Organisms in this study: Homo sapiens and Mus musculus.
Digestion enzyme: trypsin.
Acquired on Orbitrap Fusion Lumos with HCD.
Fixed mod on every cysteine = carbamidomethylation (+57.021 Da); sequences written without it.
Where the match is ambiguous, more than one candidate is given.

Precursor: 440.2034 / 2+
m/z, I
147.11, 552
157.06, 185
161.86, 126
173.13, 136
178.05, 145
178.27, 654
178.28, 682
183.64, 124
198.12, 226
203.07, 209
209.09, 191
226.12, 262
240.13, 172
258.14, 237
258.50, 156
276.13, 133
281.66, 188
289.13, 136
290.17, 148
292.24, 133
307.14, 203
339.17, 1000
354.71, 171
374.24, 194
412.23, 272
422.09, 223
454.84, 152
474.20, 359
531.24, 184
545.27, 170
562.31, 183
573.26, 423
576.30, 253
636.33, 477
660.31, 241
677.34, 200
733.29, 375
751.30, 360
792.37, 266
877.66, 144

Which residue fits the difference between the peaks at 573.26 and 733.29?
A residue mass of 160.03, that of cysteine (C) with carbamidomethylation, matches the observed gap of 160.03.

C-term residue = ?
That is lysine (K).

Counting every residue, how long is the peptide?
The peptide is 7 residues long.

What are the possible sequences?
SDDRVCK
ID confidence: high, 99%

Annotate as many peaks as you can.
* 147.11 = y1
* 203.07 = b2
* 281.66 = y4 2+
* 289.13 = y2-H2O
* 307.14 = y2
* 339.17 = y5 2+
* 474.20 = b4
* 531.24 = internal DRVC
* 545.27 = a5
* 562.31 = y4
* 573.26 = b5
* 660.31 = y5-NH3
* 677.34 = y5
* 733.29 = b6
* 792.37 = y6

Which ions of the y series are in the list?
y1, y2, y4, y5 and y6.

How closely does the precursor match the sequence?
The m/z calculates to 440.2031, so the error is +0.7 ppm.